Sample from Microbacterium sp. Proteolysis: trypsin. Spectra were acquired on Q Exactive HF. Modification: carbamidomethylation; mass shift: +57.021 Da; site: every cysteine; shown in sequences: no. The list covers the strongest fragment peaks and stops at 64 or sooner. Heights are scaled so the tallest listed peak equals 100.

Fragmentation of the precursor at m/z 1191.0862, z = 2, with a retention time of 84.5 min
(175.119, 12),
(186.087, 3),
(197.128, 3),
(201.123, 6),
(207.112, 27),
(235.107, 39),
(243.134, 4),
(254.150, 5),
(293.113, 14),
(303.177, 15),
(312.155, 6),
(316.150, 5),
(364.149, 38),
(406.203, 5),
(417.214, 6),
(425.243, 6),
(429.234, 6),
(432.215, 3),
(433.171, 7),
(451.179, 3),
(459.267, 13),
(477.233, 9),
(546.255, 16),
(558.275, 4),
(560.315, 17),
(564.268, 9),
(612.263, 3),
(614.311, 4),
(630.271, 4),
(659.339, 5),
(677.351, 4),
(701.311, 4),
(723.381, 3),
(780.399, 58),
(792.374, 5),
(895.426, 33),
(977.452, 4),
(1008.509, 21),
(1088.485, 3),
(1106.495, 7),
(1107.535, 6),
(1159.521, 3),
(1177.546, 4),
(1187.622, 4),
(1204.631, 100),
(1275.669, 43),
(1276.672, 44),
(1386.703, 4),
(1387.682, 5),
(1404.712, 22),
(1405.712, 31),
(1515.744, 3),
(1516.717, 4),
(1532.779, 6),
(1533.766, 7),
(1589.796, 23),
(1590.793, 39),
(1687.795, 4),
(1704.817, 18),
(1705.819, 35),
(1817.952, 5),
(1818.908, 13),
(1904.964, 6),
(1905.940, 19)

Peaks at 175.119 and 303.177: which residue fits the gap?
Measured gap 128.058 versus residue mass 128.059: a match to glutamine (Q).

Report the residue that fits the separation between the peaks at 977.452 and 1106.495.
The step is 129.043; glutamate (E) has residue mass 129.043 and matches it.

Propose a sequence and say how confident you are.
AYELSLDGQEAPVIDGYTGVQR
Match probability: 99%

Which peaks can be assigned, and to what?
1204.631 y(11), 780.399 y(7), 1276.672 y(12) M+1, 1275.669 y(12), 1590.793 y(15) M+1, 235.107 b(2), 364.149 b(3), 1705.819 y(16) M+1, 895.426 y(8), 1405.712 y(13) M+1, 207.112 a(2), 1589.796 y(15), 1404.712 y(13), 1008.509 y(9), 1704.817 y(16), 560.315 y(5), 546.255 b(5)-H2O, 303.177 y(2), 293.113 internal YE, 459.267 y(4), 175.119 y(1), 564.268 b(5), 477.233 b(4), 1106.495 b(10), 201.123 internal LS, 1532.779 y(14), 429.234 internal LSLD, 659.339 b(6)-H2O, 316.150 internal SLD, 1387.682 y(13)-NH3, 792.374 b(7), 243.134 internal EL, 977.452 b(9), 1177.546 b(11), 1687.795 y(16)-NH3, 1386.703 y(13)-H2O, 677.351 b(6), 186.087 internal GQ, 1515.744 y(14)-NH3, 1088.485 b(10)-H2O, 197.128 internal PV, 1159.521 b(11)-H2O, 723.381 y(6)

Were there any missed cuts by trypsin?
None.

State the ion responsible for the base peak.
The peak at m/z 1204.631 belongs to y(11), i.e. the last 11 residues (PVIDGYTGVQR), charge 1+.

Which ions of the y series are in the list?
y1, y2, y4, y5, y6, y7, y8, y9, y11, y12, y13, y14, y15 and y16.

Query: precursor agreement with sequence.
The calculated value is m/z 1191.0846, and the resulting error is +1.3 ppm.